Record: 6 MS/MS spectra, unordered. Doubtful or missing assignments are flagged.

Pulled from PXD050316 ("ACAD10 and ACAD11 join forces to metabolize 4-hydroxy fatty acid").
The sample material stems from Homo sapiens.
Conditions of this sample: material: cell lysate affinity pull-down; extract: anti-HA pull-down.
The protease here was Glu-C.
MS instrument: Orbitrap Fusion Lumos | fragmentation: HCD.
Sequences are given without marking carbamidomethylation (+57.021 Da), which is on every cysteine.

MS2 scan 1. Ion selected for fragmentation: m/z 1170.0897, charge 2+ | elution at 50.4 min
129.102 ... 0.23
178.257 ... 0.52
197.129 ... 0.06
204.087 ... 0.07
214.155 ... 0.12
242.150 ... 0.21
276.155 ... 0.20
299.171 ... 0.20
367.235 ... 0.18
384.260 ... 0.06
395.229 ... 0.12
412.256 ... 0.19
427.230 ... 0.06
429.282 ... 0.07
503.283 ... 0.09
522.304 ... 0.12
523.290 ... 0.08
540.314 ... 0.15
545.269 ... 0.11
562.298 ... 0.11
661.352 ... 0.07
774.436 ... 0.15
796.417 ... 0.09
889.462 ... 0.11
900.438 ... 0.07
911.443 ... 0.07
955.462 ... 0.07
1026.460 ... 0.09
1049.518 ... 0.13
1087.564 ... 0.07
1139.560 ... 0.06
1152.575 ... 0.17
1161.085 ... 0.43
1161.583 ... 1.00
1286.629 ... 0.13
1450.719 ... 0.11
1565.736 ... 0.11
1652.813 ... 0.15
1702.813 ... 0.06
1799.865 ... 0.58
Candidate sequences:
1) QLGLQPSESIFLDDLGTNLKE, carrying a sodium ion in place of a proton (+21.982 Da) at an undetermined site - probable
Neutral mass: 2338.165 Da
Labelled peaks:
129.102 ... 0.23 "unknown"
178.257 ... 0.52 "unknown"
197.129 ... 0.06 "unknown"
204.087 ... 0.07 "unknown"
214.155 ... 0.12 "a2"
242.150 ... 0.21 "b2"
276.155 ... 0.20 "y2"
299.171 ... 0.20 "b3"
367.235 ... 0.18 "unknown"
384.260 ... 0.06 "a4"
395.229 ... 0.12 "b4-17"
412.256 ... 0.19 "b4"
427.230 ... 0.06 "unknown"
429.282 ... 0.07 "unknown"
503.283 ... 0.09 "y4"
522.304 ... 0.12 "b5-18"
523.290 ... 0.08 "b5-17"
540.314 ... 0.15 "b5"
545.269 ... 0.11 "unknown"
562.298 ... 0.11 "unknown"
661.352 ... 0.07 "y6"
774.436 ... 0.15 "y7"
796.417 ... 0.09 "unknown"
889.462 ... 0.11 "y8"
900.438 ... 0.07 "y16(2+)"
911.443 ... 0.07 "unknown"
955.462 ... 0.07 "y17-18(2+)"
1026.460 ... 0.09 "unknown"
1049.518 ... 0.13 "y19(2+)"
1087.564 ... 0.07 "b20-18(2+)"
1139.560 ... 0.06 "y10"
1152.575 ... 0.17 "unknown"
1161.085 ... 0.43 "p-18(2+)"
1161.583 ... 1.00 "p-17(2+)"
1286.629 ... 0.13 "y11"
1450.719 ... 0.11 "b13"
1565.736 ... 0.11 "b14"
1652.813 ... 0.15 "unknown"
1702.813 ... 0.06 "y15"
1799.865 ... 0.58 "y16"

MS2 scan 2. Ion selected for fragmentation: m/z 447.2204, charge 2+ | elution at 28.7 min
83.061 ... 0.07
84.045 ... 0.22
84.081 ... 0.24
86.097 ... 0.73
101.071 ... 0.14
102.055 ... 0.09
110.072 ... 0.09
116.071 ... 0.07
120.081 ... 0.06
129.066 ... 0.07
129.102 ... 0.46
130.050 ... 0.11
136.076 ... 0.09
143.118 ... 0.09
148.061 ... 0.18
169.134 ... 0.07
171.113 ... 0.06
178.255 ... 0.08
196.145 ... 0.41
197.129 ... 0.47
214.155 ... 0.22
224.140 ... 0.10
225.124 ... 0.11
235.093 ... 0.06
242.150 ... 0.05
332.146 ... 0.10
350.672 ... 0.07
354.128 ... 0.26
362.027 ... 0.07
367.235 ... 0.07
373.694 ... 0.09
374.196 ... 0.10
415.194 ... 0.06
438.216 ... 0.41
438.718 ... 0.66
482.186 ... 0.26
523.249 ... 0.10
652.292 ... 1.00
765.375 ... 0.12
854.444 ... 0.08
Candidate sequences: unidentified
Neutral mass: 892.426 Da

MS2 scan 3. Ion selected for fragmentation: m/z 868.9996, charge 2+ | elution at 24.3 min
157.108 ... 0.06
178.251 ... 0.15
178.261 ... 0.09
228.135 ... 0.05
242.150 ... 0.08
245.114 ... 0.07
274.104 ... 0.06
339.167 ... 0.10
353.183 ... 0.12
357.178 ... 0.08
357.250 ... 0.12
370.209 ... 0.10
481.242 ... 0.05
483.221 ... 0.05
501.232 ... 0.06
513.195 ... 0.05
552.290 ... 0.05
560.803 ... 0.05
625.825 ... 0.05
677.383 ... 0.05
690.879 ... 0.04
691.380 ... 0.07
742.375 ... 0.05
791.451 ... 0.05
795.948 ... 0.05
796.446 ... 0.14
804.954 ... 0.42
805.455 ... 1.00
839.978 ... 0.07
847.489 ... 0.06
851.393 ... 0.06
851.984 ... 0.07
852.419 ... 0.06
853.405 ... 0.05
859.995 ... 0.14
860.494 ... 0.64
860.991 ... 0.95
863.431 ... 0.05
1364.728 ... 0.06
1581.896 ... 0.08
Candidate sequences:
1) RPGIGATHSSRFIPLK - uncertain
Neutral mass: 1735.985 Da
Labelled peaks:
157.108 ... 0.06 "unknown"
178.251 ... 0.15 "unknown"
178.261 ... 0.09 "unknown"
228.135 ... 0.05 "int GIG"
242.150 ... 0.08 "int IGA"
245.114 ... 0.07 "unknown"
274.104 ... 0.06 "unknown"
339.167 ... 0.10 "unknown"
353.183 ... 0.12 "unknown"
357.178 ... 0.08 "unknown"
357.250 ... 0.12 "y3"
370.209 ... 0.10 "unknown"
481.242 ... 0.05 "unknown"
483.221 ... 0.05 "unknown"
501.232 ... 0.06 "unknown"
513.195 ... 0.05 "unknown"
552.290 ... 0.05 "b11-17(2+)"
560.803 ... 0.05 "b11(2+)"
625.825 ... 0.05 "b12-17(2+)"
677.383 ... 0.05 "unknown"
690.879 ... 0.04 "b13(2+)"
691.380 ... 0.07 "b13(2+) M+1"
742.375 ... 0.05 "unknown"
791.451 ... 0.05 "unknown"
795.948 ... 0.05 "b15(2+)"
796.446 ... 0.14 "unknown"
804.954 ... 0.42 "unknown"
805.455 ... 1.00 "unknown"
839.978 ... 0.07 "unknown"
847.489 ... 0.06 "unknown"
851.393 ... 0.06 "unknown"
851.984 ... 0.07 "unknown"
852.419 ... 0.06 "unknown"
853.405 ... 0.05 "unknown"
859.995 ... 0.14 "p-18(2+)"
860.494 ... 0.64 "p-17(2+)"
860.991 ... 0.95 "p-17(2+) M+1"
863.431 ... 0.05 "unknown"
1364.728 ... 0.06 "unknown"
1581.896 ... 0.08 "unknown"

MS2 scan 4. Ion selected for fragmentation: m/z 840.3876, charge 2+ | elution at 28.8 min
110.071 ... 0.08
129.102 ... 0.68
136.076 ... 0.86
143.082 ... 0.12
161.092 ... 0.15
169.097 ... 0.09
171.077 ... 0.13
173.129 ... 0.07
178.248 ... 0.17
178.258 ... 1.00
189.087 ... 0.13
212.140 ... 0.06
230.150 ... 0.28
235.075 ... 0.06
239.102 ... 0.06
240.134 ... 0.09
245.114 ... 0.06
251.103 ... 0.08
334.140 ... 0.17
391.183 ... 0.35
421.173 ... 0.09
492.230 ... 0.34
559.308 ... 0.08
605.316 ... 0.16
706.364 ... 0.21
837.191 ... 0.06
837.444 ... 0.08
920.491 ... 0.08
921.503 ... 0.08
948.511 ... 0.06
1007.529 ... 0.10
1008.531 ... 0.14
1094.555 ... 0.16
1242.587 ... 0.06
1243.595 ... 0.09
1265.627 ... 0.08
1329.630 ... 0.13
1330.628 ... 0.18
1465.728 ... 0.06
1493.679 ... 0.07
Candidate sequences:
1) STYSM(ox)SSTLTLTKDE - secure
Precursor mass error: -0.1 ppm | Explained intensity: 49% | Neutral mass: 1678.761 Da
Labelled peaks:
110.071 ... 0.08 "unknown"
129.102 ... 0.68 "unknown"
136.076 ... 0.86 "Imm-Y"
143.082 ... 0.12 "unknown"
161.092 ... 0.15 "a2"
169.097 ... 0.09 "unknown"
171.077 ... 0.13 "b2-18"
173.129 ... 0.07 "unknown"
178.248 ... 0.17 "unknown"
178.258 ... 1.00 "unknown"
189.087 ... 0.13 "b2"
212.140 ... 0.06 "int TK-18"
230.150 ... 0.28 "int TK"
235.075 ... 0.06 "int SM(ox)"
239.102 ... 0.06 "unknown"
240.134 ... 0.09 "unknown"
245.114 ... 0.06 "unknown"
251.103 ... 0.08 "int YS"
334.140 ... 0.17 "b3-18"
391.183 ... 0.35 "y3"
421.173 ... 0.09 "b4-18"
492.230 ... 0.34 "y4"
559.308 ... 0.08 "unknown"
605.316 ... 0.16 "y5"
706.364 ... 0.21 "y6"
837.191 ... 0.06 "unknown"
837.444 ... 0.08 "unknown"
920.491 ... 0.08 "y8"
921.503 ... 0.08 "unknown"
948.511 ... 0.06 "unknown"
1007.529 ... 0.10 "y9"
1008.531 ... 0.14 "unknown"
1094.555 ... 0.16 "y10"
1242.587 ... 0.06 "unknown"
1243.595 ... 0.09 "unknown"
1265.627 ... 0.08 "unknown"
1329.630 ... 0.13 "unknown"
1330.628 ... 0.18 "unknown"
1465.728 ... 0.06 "unknown"
1493.679 ... 0.07 "unknown"

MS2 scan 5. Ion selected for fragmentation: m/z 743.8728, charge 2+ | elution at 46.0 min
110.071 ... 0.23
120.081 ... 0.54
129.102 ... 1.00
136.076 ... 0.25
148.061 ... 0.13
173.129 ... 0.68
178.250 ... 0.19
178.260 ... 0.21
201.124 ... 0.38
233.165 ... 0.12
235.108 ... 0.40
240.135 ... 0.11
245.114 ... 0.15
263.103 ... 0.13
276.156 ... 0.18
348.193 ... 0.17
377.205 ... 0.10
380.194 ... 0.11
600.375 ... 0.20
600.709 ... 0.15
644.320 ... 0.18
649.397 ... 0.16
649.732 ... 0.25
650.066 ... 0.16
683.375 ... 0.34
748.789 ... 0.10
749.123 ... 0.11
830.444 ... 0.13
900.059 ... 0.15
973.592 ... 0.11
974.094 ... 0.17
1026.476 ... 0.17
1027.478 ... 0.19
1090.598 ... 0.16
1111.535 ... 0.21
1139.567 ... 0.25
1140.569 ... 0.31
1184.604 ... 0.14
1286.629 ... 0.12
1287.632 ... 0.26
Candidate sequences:
1) SIFLDDLGTNLKE plus a sodium ion in place of a proton (+21.982 Da), site not determined - uncertain
Neutral mass: 1485.731 Da
Labelled peaks:
110.071 ... 0.23 "unknown"
120.081 ... 0.54 "Imm-F"
129.102 ... 1.00 "unknown"
136.076 ... 0.25 "unknown"
148.061 ... 0.13 "y1"
173.129 ... 0.68 "a2"
178.250 ... 0.19 "unknown"
178.260 ... 0.21 "unknown"
201.124 ... 0.38 "b2"
233.165 ... 0.12 "unknown"
235.108 ... 0.40 "unknown"
240.135 ... 0.11 "unknown"
245.114 ... 0.15 "unknown"
263.103 ... 0.13 "unknown"
276.156 ... 0.18 "y2"
348.193 ... 0.17 "b3"
377.205 ... 0.10 "unknown"
380.194 ... 0.11 "unknown"
600.375 ... 0.20 "unknown"
600.709 ... 0.15 "unknown"
644.320 ... 0.18 "unknown"
649.397 ... 0.16 "unknown"
649.732 ... 0.25 "unknown"
650.066 ... 0.16 "unknown"
683.375 ... 0.34 "unknown"
748.789 ... 0.10 "unknown"
749.123 ... 0.11 "unknown"
830.444 ... 0.13 "unknown"
900.059 ... 0.15 "unknown"
973.592 ... 0.11 "unknown"
974.094 ... 0.17 "unknown"
1026.476 ... 0.17 "y9"
1027.478 ... 0.19 "y9 M+1"
1090.598 ... 0.16 "unknown"
1111.535 ... 0.21 "unknown"
1139.567 ... 0.25 "y10"
1140.569 ... 0.31 "y10 M+1"
1184.604 ... 0.14 "unknown"
1286.629 ... 0.12 "y11"
1287.632 ... 0.26 "unknown"

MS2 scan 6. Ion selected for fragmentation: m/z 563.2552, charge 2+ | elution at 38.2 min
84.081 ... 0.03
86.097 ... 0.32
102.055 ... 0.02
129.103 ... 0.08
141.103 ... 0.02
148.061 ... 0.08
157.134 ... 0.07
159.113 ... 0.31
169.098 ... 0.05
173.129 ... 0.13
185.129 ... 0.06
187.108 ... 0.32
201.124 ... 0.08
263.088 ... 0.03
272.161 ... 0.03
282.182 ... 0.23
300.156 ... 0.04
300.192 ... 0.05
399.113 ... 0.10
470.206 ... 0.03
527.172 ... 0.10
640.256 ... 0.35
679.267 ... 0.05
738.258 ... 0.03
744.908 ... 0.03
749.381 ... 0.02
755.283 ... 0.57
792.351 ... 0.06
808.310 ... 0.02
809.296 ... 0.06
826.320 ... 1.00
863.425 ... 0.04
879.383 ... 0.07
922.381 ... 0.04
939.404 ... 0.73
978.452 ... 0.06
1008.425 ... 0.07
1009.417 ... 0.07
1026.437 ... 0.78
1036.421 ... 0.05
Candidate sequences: no reliable match
Neutral mass: 1124.496 Da